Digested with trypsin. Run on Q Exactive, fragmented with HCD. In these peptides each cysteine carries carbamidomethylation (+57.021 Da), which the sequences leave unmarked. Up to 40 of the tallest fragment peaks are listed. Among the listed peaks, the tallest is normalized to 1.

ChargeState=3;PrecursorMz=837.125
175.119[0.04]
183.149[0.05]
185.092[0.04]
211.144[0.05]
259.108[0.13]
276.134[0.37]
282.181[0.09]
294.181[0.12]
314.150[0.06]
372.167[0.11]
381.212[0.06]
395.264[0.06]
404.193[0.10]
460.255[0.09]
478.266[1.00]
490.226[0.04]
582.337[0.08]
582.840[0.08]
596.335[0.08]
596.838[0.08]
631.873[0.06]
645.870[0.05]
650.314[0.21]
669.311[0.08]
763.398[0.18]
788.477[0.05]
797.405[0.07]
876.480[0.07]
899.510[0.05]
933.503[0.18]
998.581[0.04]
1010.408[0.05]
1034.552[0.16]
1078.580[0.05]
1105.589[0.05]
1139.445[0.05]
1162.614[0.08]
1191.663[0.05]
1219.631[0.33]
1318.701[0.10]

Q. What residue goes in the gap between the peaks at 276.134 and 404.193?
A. The interval measures 128.059 and matches glutamine (Q), residue mass 128.059.

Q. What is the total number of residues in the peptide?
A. The peptide has 25 residues.

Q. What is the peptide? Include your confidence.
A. FQQAGHKPLALVGGATGLIGDPSFK [99%]

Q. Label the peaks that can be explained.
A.
y2: 294.181
y3: 381.212
y4: 478.266
y6: 650.314
y7: 763.398
y8: 876.480
y9: 933.503
y10: 1034.552
y11: 1105.589
y12: 1162.614
y13: 1219.631
y14: 1318.701
b2: 276.134
b3: 404.193
b6: 669.311
b7: 797.405
b10: 1078.580
b11: 1191.663
b11²⁺: 596.335
b12²⁺: 645.870
y4-H2O: 460.255
b2-NH3: 259.108
internal PL-CO: 183.149
internal PS: 185.092
internal PL: 211.144
internal PLA: 282.181
internal PLAL: 395.264
b11²⁺+i: 596.838